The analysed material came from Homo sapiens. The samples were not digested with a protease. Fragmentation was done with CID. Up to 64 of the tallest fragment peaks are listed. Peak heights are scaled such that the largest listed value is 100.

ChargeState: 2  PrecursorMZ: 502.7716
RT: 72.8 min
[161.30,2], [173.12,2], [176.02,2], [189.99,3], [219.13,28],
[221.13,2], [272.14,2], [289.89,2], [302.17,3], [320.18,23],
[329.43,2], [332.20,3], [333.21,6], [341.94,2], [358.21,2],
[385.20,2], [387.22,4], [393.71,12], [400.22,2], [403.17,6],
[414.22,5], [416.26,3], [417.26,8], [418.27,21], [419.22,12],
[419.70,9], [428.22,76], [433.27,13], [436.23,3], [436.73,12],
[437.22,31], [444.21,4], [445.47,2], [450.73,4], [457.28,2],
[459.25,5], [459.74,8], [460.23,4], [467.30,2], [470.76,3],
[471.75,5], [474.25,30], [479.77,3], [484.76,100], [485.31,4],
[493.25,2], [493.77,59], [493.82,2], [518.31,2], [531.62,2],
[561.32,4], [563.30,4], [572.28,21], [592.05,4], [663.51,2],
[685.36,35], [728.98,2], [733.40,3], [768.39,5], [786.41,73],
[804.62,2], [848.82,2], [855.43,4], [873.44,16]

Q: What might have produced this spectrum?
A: {"DRTAQLTSL": "99%"}

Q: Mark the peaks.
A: 219.13 (y2); 320.18 (y3); 433.27 (y4); 561.32 (y5); 733.40 (y7); 272.14 (b2); 444.21 (b4); 572.28 (b5); 685.36 (b6); 786.41 (b7); 393.71 (b7(2+)); 873.44 (b8); 437.22 (b8(2+)); 302.17 (y3-H2O); 768.39 (b7-H2O); 385.20 (b7-NH3(2+)); 855.43 (b8-H2O); 428.22 (b8-H2O(2+)); 493.77 (p-H2O(2+))